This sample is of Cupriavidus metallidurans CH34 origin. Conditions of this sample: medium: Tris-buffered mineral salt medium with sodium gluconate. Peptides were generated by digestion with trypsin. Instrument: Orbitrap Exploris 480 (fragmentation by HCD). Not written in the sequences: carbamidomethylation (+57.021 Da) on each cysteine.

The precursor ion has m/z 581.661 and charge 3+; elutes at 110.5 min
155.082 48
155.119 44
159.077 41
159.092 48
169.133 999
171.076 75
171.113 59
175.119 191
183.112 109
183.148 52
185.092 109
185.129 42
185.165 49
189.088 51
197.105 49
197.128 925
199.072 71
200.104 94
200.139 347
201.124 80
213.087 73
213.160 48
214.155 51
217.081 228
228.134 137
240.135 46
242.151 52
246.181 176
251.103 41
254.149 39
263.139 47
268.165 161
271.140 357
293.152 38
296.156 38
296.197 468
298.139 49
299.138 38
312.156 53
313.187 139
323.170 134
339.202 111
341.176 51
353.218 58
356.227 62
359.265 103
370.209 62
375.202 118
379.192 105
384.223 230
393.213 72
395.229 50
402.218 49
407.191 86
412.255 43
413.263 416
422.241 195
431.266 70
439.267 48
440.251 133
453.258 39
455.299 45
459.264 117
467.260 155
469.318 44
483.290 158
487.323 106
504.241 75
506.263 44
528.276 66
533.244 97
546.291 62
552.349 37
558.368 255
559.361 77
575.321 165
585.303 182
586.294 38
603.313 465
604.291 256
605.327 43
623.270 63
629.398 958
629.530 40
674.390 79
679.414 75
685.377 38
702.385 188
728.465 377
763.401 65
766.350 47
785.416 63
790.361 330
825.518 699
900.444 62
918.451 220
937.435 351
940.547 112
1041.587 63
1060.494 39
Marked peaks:
- a2, 169.133
- internal-VA, 171.113
- internal-VT-H2O, 183.112
- internal-DP-CO, 185.092
- internal-LV-CO, 185.165
- internal-TD-CO, 189.088
- b2, 197.128
- internal-TD-H2O, 199.072
- internal-AQ, 200.104
- internal-VT, 201.124
- internal-DP, 213.087
- internal-LV, 213.160
- internal-QL-CO, 214.155
- internal-TD, 217.081
- internal-QL, 242.151
- y2, 246.181
- internal-YS, 251.103
- internal-VY, 263.139
- internal-PVA, 268.165
- internal-AAQ, 271.140
- b3, 296.197
- internal-DPV, 312.156
- internal-AQL, 313.187
- internal-PVAA, 339.202
- y7-NH3^2, 356.227
- y3, 359.265
- internal-VAAQ, 370.209
- internal-AAQL, 384.223
- internal-VYSG, 407.191
- internal-AQLV, 412.255
- y8^2, 413.263
- a4, 431.266
- b4, 459.264
- internal-PVAAQ, 467.260
- y4, 487.323
- b5-H2O, 528.276
- b5, 546.291
- a6, 575.321
- b6-H2O, 585.303
- b6, 603.313
- y6, 629.398
- a7, 674.390
- b7, 702.385
- y7, 728.465
- b8-H2O, 785.416
- y8, 825.518
- b9-H2O, 900.444
- b9, 918.451
- y9, 940.547
- y10, 1041.587
Matches: {"PVVYSGVTDPVAAQLVK": "99%"}
Modified residues: none
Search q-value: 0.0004
From protein: ABC transporter, periplasmic substrate-binding protein (Rmet_1211, Q1LP29)
Protein positions: 112-128
Species: Cupriavidus metallidurans
Precursor neutral mass: 1741.961 Da
Order not fixed by the main ion series: P1-V2, V16-K17